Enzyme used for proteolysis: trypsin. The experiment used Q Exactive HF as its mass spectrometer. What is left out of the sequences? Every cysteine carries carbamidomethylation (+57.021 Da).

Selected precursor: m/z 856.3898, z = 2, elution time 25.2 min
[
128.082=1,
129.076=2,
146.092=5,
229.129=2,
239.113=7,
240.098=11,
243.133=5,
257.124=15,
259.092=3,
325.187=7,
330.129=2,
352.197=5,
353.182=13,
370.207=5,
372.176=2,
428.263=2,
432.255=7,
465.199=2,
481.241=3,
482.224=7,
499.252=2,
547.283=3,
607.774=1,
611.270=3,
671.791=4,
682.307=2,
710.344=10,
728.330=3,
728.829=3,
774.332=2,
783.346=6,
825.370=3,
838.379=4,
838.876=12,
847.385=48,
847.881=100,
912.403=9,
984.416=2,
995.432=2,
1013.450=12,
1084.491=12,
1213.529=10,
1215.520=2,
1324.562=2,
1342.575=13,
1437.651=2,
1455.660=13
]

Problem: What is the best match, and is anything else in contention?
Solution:
* QQIEEATSDYDREK: 0.99

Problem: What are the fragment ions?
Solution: a2 = 229.13, b2-H2O = 239.11, b2-NH3 = 240.10, int IE = 243.13, b2 = 257.12, int EE = 259.09, int EEA = 330.13, b3-H2O = 352.20, b3-NH3 = 353.18, b3 = 370.21, int IEE = 372.18, y3 = 432.26, b4-H2O = 481.24, b4-NH3 = 482.22, b4 = 499.25, y4 = 547.28, b5-NH3 = 611.27, y11²⁺ = 671.79, b6-NH3 = 682.31, y5 = 710.34, y12²⁺ = 728.33, y12²⁺ 13C = 728.83, b13-H2O²⁺ = 774.33, y6 = 825.37, p-H2O²⁺ = 847.39, p-NH3²⁺ = 847.88, y7 = 912.40, b9-H2O = 984.42, y8-H2O = 995.43, y8 = 1013.45, y9 = 1084.49, y10 = 1213.53, y11-H2O = 1324.56, y11 = 1342.58, y12-H2O = 1437.65, y12 = 1455.66

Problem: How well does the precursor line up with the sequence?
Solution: Compared with the calculated m/z (856.3921), the error amounts to -2.7 ppm.